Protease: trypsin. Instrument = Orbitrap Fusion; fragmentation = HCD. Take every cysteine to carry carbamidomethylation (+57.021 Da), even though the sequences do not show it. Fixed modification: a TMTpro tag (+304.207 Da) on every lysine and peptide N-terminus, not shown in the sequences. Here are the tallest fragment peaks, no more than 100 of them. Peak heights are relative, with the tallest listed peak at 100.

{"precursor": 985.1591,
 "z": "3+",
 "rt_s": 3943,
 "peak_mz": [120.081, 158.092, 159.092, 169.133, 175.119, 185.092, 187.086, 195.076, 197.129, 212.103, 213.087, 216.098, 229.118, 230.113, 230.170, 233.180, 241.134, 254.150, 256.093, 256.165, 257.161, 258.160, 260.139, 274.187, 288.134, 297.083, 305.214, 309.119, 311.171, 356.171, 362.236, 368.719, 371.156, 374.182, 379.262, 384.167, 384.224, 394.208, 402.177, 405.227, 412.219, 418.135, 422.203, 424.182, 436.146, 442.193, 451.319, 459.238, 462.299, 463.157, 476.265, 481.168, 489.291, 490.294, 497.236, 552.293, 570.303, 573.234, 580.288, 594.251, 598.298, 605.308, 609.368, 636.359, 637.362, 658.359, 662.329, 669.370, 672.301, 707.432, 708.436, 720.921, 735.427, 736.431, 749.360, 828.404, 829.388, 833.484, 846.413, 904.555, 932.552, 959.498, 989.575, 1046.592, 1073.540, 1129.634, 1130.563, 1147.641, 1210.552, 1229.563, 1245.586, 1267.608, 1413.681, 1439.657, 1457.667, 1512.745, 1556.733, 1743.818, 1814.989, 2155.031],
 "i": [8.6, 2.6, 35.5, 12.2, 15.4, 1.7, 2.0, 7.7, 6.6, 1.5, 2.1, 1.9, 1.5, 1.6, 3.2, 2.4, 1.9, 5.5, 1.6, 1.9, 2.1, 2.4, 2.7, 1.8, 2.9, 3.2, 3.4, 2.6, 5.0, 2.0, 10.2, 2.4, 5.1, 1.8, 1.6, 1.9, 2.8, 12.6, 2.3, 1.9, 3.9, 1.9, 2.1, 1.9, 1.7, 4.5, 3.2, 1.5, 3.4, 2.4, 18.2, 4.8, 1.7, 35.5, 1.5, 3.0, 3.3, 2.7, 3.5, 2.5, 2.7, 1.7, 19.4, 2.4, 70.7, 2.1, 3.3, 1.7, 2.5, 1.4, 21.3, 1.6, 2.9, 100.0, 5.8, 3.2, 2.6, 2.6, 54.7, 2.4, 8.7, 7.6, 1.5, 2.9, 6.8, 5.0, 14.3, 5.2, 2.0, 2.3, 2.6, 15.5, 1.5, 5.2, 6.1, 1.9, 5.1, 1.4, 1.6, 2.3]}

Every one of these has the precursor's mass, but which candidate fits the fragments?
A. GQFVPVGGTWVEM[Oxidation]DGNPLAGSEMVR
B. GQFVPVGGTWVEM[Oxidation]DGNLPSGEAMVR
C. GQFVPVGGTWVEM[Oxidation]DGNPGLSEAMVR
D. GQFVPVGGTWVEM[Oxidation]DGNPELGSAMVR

Best fit: B

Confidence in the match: very strong
What each peak is:
175.119,y1+ +R
274.187,y2+ +V
405.227,y3+ +M
476.265,y4+ +A
605.308,y5+ +E
662.329,y6+ +G
749.360,y7+ +S
846.413,y8+ +P
959.498,y9+ +L
1073.540,y10+ +N
1130.563,y11+ +G
1245.586,y12+ +D
362.236,b1+ +G
490.294,b2+ +Q
637.362,b3+ +F
736.431,b4+ +V
833.484,b5+ +P
932.552,b6+ +V
989.575,b7+ +G
1046.592,b8+ +G
1147.641,b9+ +T
158.092,y1-NH3+
257.161,y2-NH3+
459.238,y4-NH3+
828.404,y8-H2O+
829.388,y8-NH3+
1457.667,y14-CH4SO+
1556.733,y15-CH4SO+
1129.634,b9-H2O+
462.299,a2+
609.368,a3+
708.436,a4+
904.555,a6+
169.133,internal VP-CO
185.092,internal PS
197.129,internal VP
216.098,internal GGT
229.118,internal VE
254.150,internal PVG
260.139,internal TW-CO
288.134,internal TW
311.171,internal PVGG
371.156,internal PSGE
402.177,internal GGTW
412.219,internal NLPS
442.193,internal PSGEA
573.234,internal PSGEAM
598.298,internal PVGGTW
120.081,imm(F)
159.092,imm(W)
305.214,intact tag